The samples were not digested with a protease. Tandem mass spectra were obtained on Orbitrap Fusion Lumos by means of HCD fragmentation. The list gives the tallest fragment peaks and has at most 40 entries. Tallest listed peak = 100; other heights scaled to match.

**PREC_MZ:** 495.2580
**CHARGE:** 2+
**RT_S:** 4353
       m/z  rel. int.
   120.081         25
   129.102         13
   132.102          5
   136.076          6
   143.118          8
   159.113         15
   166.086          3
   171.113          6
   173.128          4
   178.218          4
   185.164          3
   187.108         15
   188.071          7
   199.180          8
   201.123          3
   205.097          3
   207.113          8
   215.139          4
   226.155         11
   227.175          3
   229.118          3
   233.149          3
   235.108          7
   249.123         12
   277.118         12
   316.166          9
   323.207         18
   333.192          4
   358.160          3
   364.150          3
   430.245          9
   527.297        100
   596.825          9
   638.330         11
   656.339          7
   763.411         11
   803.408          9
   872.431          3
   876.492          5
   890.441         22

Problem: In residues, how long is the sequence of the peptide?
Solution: The peptide is 8 residues long.

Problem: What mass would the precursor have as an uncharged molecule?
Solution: Subtract 1.00728 from the m/z and multiply the result by 2: 988.501 Da.

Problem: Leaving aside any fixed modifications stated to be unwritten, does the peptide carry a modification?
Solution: Negative.

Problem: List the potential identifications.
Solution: VSFEPPKW 0.99

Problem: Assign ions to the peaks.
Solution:
  527.297 y4+
  120.081 F immonium
  890.441 y7+
  323.207 int(PPK)
  159.113 a2+
  187.108 b2+
  249.123 int(FE-CO)
  277.118 int(FE)
  638.330 y5-H2O+
  226.155 int(PK)
  316.166 b3-H2O+
  803.408 y6+
  430.245 y3+
  207.113 int(SF-CO)
  656.339 y5+
  235.108 int(SF)
  333.192 y2+
  364.150 int(SFE)
  205.097 y1+
  872.431 y7-H2O+

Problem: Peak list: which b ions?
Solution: b2.

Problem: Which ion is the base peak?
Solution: The ion y4+ gives the peak at m/z 527.297; it corresponds to the last 4 residues (PPKW), charge 1+.

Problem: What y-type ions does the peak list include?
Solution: y1, y2, y3, y4, y5, y6 and y7.